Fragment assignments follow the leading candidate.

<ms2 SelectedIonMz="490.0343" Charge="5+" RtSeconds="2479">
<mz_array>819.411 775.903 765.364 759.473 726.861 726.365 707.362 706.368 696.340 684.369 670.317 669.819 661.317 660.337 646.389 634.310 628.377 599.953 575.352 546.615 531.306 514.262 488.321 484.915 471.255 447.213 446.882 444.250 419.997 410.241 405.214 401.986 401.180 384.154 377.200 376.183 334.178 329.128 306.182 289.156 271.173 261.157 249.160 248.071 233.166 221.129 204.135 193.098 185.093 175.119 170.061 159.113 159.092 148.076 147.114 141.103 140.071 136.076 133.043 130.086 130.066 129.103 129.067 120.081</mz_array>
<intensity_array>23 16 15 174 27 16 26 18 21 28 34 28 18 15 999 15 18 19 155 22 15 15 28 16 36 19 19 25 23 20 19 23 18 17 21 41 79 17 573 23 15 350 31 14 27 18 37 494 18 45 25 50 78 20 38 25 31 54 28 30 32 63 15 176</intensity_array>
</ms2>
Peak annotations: 147.114 y1 +K | 377.200 y3 +TE | 514.262 y4 +H | 765.364 y6 +NH | 669.819 y11++ | 446.882 y11+++ | 726.365 y12++ +L | 775.903 y13++ +V | 819.411 y14++ +S | 546.615 y14+++ | 599.953 y15+++ +C(+57.02) | 401.180 b4 | 129.103 y1-H2O | 130.086 y1-NH3 | 130.066 y2-NH3++ | 661.317 y11-NH3++ | 384.154 b4-NH3 | 120.081 Imm-F | 133.043 Imm-C(cam) | 447.213 y11+++ isotope | 670.317 y11++ isotope | 726.861 y12++ isotope
Hits:
- QGNTFTC(+57.02)SVLHEGLHNHHTEK - 90%
Mods: carbamidomethylation on C7
Chemical formula: C103H156N34O34S
Mass error: +4.4 ppm
Matched intensity: 16%
Backbone bonds with an ion: 10 of 20
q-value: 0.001
Observed mass: 2445.135 Da
Cleavage: one end was not made by the enzyme

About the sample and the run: Organism: Homo sapiens. The study identifies proteins that interact with GPX4. A375 and 293T cells were infected with lentivirus encoding Flag-GPX4 or empty vector, and Flag-tagged complexes were enriched with anti-Flag magnetic beads and analysed by LC-MS/MS, with the empty vector as pull-down control in each cell line. Recorded for this sample: strain: HEK293T; material: cell lysate; genotype: overexpression of Flag-GPX4; extract: anti-Flag immunoprecipitation. Protein cleavage by trypsin. MS/MS on LTQ Orbitrap, fragmentation by HCD.